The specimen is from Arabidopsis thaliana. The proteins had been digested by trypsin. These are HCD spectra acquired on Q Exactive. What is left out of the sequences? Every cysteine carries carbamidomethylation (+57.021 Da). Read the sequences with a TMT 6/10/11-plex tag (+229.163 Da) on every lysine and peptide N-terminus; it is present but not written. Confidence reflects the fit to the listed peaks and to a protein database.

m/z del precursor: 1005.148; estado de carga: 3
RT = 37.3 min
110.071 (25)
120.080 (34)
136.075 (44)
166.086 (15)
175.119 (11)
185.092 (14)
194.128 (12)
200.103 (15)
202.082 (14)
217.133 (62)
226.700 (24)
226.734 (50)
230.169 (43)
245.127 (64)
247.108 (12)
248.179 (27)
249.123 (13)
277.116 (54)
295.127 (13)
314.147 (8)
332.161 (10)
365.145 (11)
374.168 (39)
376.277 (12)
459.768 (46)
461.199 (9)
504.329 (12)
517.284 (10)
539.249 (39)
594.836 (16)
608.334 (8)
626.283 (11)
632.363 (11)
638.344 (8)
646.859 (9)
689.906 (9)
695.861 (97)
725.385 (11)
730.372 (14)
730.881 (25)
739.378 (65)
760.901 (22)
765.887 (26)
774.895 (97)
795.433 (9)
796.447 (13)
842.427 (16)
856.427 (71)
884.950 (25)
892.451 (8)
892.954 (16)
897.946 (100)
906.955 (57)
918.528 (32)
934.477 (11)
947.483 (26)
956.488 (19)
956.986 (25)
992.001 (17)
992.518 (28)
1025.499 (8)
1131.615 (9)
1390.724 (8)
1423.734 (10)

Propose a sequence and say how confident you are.
SKEDGGVGSDSAYTVAQYNSPFEF (99%)

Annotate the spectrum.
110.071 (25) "n/a"
120.080 (34) "F immonium"
136.075 (44) "Y immonium"
166.086 (15) "y1"
175.119 (11) "n/a"
185.092 (14) "internal SP"
194.128 (12) "n/a"
200.103 (15) "internal AQ"
202.082 (14) "internal NS"
217.133 (62) "internal PF-CO"
226.700 (24) "n/a"
226.734 (50) "n/a"
230.169 (43) "tag ion"
245.127 (64) "internal PF"
247.108 (12) "n/a"
248.179 (27) "n/a"
249.123 (13) "n/a"
277.116 (54) "y2-H2O"
295.127 (13) "y2"
314.147 (8) "internal SPF-H2O"
332.161 (10) "internal SPF"
365.145 (11) "internal YNS"
374.168 (39) "internal PFE"
376.277 (12) "n/a"
459.768 (46) "b4 2+"
461.199 (9) "internal SPFE"
504.329 (12) "n/a"
517.284 (10) "n/a"
539.249 (39) "y4"
594.836 (16) "b8 2+"
608.334 (8) "n/a"
626.283 (11) "y5"
632.363 (11) "n/a"
638.344 (8) "b9 2+"
646.859 (9) "n/a"
689.906 (9) "n/a"
695.861 (97) "b10 2+"
725.385 (11) "n/a"
730.372 (14) "b11-H2O 2+"
730.881 (25) "b11-NH3 2+"
739.378 (65) "b11 2+"
760.901 (22) "n/a"
765.887 (26) "b12-H2O 2+"
774.895 (97) "b12 2+"
795.433 (9) "n/a"
796.447 (13) "n/a"
842.427 (16) "n/a"
856.427 (71) "b13 2+"
884.950 (25) "n/a"
892.451 (8) "n/a"
892.954 (16) "n/a"
897.946 (100) "b14-H2O 2+"
906.955 (57) "b14 2+"
918.528 (32) "b4"
934.477 (11) "n/a"
947.483 (26) "b15-H2O 2+"
956.488 (19) "b15 2+"
956.986 (25) "b15 2+ iso1"
992.001 (17) "b16 2+"
992.518 (28) "b16 2+ iso1"
1025.499 (8) "n/a"
1131.615 (9) "n/a"
1390.724 (8) "b10"
1423.734 (10) "n/a"

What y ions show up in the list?
y1, y2, y4 and y5.

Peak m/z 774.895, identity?
That peak, m/z 774.895, is b12 2+: the first 12 residues (SKEDGGVGSDSA), charge 2+.